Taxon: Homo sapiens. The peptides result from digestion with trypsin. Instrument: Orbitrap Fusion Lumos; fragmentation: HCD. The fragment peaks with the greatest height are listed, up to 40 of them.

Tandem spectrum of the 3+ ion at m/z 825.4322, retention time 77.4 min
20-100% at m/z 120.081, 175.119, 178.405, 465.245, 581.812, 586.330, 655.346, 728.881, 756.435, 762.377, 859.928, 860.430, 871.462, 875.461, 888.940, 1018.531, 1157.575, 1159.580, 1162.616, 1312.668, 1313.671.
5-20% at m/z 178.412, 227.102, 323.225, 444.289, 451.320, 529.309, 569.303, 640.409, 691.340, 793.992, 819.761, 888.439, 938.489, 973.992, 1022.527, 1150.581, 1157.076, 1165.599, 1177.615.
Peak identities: y1+ +R 175.119, y5+ 529.309, y6+ +G 586.330, y8+ +GL 756.435, y9+ +D 871.462, y10+ +F 1018.531, y11+ +F 1165.599, y12+ +F 1312.668, b7+ 1162.616, b7++ 581.812, b8++ +F 655.346, b9++ +F 728.881, b11++ +FD 859.928, b12++ +G 888.439, b18++ 1150.581, y6-NH3+ 569.303, b3-NH3+ 640.409, precursor-NH3+++ 819.761, Imm-F 120.081, b11++ iso1 860.430, b12++ iso1 888.940, y12+ iso1 1313.671
Match: (+304.21)-RPVFNEDFFFDGLGPASVR [confident]
Modifications: a TMTpro tag on the N-terminus | Precursor mass error: +1.3 ppm | Matched intensity: 65% | Protein's organism: Homo sapiens